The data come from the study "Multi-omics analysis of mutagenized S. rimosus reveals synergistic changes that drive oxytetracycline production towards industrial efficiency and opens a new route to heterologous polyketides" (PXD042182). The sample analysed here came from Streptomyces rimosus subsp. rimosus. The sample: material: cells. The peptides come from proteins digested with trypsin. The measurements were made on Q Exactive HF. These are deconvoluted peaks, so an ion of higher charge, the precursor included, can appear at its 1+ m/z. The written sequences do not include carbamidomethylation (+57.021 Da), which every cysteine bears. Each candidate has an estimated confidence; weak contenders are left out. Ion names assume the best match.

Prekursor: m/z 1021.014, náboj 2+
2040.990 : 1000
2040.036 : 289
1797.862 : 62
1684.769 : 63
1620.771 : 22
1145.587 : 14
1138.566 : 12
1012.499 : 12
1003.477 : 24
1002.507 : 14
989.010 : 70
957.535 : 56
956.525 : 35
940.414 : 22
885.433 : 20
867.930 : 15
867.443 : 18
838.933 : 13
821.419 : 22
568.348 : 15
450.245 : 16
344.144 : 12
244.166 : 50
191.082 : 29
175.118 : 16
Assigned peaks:
ion	m/z
y2	244.166
y5	568.348
prec-CH4SO 2+	989.010
prec-NH3 2+	1012.499
b10	1138.566
b15-CH4SO	1620.771
b15	1684.769
b16	1797.862
Assignment: LGYERPEHGVSM(+15.99)TPNIPK (0.60)